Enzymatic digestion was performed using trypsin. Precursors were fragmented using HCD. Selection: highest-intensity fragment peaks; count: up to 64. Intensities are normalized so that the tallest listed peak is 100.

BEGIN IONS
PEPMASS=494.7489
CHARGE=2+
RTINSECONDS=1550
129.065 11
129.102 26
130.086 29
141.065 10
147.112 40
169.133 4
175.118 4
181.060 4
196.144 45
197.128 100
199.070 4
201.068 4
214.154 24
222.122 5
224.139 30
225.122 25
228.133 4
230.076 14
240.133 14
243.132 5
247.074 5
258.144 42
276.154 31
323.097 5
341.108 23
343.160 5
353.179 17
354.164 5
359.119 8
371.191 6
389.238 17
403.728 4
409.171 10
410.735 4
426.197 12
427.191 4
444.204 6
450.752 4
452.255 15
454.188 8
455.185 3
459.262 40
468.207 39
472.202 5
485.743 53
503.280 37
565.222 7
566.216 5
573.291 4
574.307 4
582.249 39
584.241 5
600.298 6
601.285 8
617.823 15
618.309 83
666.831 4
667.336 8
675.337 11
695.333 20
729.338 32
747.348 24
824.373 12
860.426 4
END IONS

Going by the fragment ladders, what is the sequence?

The precursor ion (m/z 494.7489, charge 2+) has a neutral mass of 987.483 Da.

y-ion ladder, read starting at the C-terminus, from H2O plus a proton (19.018):
y1 147.112: +128.094 = K
y2 276.154: +129.042 = E
y3 389.238: +113.084 = L/I
y4 503.280: +114.042 = N
y5 618.309: +115.029 = a gap consistent with D
y6 747.348: +129.039 = E
y7 860.426: +113.078 = L/I
From the final y ion to the whole peptide (MH+): 128.06 = Q

Partial sequence: QLE<gap 115.029>NLEK. Any L could be I.

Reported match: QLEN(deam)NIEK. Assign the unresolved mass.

N(deam) weighs 115.027, for the gap of 115.029.
The peptide's calculated mass is 987.487 Da.

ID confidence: fairly confident
Alternatives: QLENN(deam)IEK, doubtful
Assigned peaks (first sequence): 618.309 y5 | 485.743 parent-H2O^2+ | 258.144 y2-H2O | 147.112 y1 | 582.249 b5-H2O | 468.207 b4-H2O | 503.280 y4 | 729.338 y6-H2O | 276.154 y2 | 224.139 b2-H2O | 130.086 y1-NH3 | 129.102 y1-H2O | 225.122 b2-NH3 | 747.348 y6 | 214.154 a2 | 341.108 int. EN(deam)N-H2O | 695.333 b6-H2O | 353.179 b3-H2O | 389.238 y3 | 230.076 int. N(deam)N | 824.373 b7-H2O | 601.285 y5-NH3 | 359.119 int. EN(deam)N | 371.191 b3 | 600.298 y5-H2O | 472.202 int. LEN(deam)N | 354.164 b3-NH3 | 243.132 int. LE | 343.160 int. N(deam)NI | 860.426 y7 | 228.133 int. NI